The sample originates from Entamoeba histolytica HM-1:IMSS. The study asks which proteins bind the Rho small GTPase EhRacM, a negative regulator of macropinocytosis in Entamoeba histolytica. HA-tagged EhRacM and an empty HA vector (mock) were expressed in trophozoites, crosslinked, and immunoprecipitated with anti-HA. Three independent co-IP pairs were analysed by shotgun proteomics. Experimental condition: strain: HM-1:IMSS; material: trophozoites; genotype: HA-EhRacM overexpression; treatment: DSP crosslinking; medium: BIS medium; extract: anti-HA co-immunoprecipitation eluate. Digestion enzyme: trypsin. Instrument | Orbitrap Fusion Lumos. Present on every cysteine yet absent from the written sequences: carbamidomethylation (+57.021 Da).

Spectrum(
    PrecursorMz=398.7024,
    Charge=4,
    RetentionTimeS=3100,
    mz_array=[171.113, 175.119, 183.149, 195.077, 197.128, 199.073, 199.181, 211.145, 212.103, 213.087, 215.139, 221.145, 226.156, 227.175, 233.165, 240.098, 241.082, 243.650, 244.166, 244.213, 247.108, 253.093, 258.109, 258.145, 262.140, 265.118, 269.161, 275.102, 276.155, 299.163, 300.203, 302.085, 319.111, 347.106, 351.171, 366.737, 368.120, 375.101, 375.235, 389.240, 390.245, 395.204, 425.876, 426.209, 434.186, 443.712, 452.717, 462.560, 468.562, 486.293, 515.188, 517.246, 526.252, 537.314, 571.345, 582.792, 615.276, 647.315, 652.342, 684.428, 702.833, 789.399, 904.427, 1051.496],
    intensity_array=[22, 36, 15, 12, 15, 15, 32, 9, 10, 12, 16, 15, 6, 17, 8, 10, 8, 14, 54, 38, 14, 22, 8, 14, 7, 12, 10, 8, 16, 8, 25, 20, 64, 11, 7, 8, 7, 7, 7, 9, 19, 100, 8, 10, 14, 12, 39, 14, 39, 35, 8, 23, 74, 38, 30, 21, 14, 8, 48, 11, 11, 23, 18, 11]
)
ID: AVQEIFDHDFSKR
Probability correct: 99%
Other candidates: n/a
Formula: C71H106N20O22; Calculated mass: 1590.7791 Da; Precursor error: +0.9 ppm; Bond coverage: 10 of 12; Protein match: PPi-type phosphoenolpyruvate carboxykinase 2 (PEPCK2, C4M1E4); Position in protein: 516-528; Order not fixed by the main ion series: A1-V2, S11-K12
Ion assignments:
| m/z | ion |
|---|---|
| 175.119 | y1 |
| 390.245 | y3 |
| 537.314 | y4 |
| 269.161 | y4++ |
| 652.342 | y5 |
| 789.399 | y6 |
| 395.204 | y6++ |
| 904.427 | y7 |
| 452.717 | y7++ |
| 1051.496 | y8 |
| 526.252 | y8++ |
| 351.171 | y8+++ |
| 582.792 | y9++ |
| 647.315 | y10++ |
| 171.113 | b2 |
| 443.712 | y7-H2O++ |
| 517.246 | y8-H2O++ |
| 702.833 | y11-NH3++ |
| 240.098 | int(QE-H2O) |
| 253.093 | int(DH) |
| 258.109 | int(QE) |
| 368.120 | int(DHD) |
| 515.188 | int(FDHD) |